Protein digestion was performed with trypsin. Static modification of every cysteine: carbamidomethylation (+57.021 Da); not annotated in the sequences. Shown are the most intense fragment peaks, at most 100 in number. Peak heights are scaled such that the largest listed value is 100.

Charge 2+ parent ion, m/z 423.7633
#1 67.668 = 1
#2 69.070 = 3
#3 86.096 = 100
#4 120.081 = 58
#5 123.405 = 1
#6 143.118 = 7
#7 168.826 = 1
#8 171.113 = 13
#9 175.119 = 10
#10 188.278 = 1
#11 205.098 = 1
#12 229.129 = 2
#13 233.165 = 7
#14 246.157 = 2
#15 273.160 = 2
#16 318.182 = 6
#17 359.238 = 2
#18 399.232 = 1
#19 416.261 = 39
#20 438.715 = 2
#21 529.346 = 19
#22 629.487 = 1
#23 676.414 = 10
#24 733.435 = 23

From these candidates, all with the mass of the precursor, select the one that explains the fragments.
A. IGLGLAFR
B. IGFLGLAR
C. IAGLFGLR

IGFLGLAR, listed as B.

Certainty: confident, 99%
Fragment assignments: 86.096 = L/I immonium, 120.081 = F immonium, 143.118 = a2, 171.113 = b2, 175.119 = y1, 205.098 = internal GF, 229.129 = y2-17, 246.157 = y2, 318.182 = b3, 359.238 = y3, 399.232 = y4-17, 416.261 = y4, 529.346 = y5, 676.414 = y6, 733.435 = y7